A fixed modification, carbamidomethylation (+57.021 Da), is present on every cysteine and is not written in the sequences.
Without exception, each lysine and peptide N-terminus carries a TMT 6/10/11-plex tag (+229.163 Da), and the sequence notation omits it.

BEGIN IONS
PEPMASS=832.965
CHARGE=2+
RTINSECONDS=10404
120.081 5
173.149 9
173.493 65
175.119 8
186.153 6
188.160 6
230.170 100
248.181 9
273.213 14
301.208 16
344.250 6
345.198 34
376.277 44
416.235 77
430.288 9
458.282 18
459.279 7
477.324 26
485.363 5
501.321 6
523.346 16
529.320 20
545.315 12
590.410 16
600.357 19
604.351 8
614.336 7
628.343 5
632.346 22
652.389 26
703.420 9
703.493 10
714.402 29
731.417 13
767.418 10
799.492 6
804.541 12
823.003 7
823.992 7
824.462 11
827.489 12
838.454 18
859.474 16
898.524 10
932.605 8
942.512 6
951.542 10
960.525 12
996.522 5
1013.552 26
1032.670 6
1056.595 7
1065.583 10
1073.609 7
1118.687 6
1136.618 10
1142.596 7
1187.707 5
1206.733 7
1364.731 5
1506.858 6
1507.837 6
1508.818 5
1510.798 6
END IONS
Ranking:
* ADIANLADEFK: 99%
Modifications: only the fixed ones
Chemical formula: C69[13C]8H123N15[15N]2O23
Theoretical neutral mass: 1663.9187 Da
Intensity explained: 54%
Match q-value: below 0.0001
Residues whose order the peaks leave open: none
Marked peaks: {"120.081": "imm F", "230.170": "intact tag", "273.213": "a1", "301.208": "b1", "376.277": "y1", "416.235": "b2", "501.321": "a3", "523.346": "y2", "529.320": "b3", "600.357": "b4", "652.389": "y3", "714.402": "b5", "767.418": "y4", "799.492": "a6", "824.462": "parent-NH3++", "827.489": "b6", "838.454": "y5", "898.524": "b7", "951.542": "y6", "996.522": "b8-NH3", "1013.552": "b8", "1065.583": "y7", "1136.618": "y8", "1142.596": "b9", "1364.731": "y10"}
Probably co-isolated: DLSSVQTLLTK, charge 2, m/z 832.00; its peaks: b2 458.282, y2 477.324, b3 545.315, y3 590.410, b4 632.346, y4 703.493, b5 731.417, y5 804.541, b6 859.474, y6 932.605, b7 960.525, b8 1073.609

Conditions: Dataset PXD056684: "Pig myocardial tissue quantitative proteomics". The sample is from Sus scrofa domesticus. Sample conditions: strain: Large White; material: myocardial tissue. Protein digestion was performed with trypsin. Acquisition details: instrument Orbitrap Fusion, fragmentation HCD.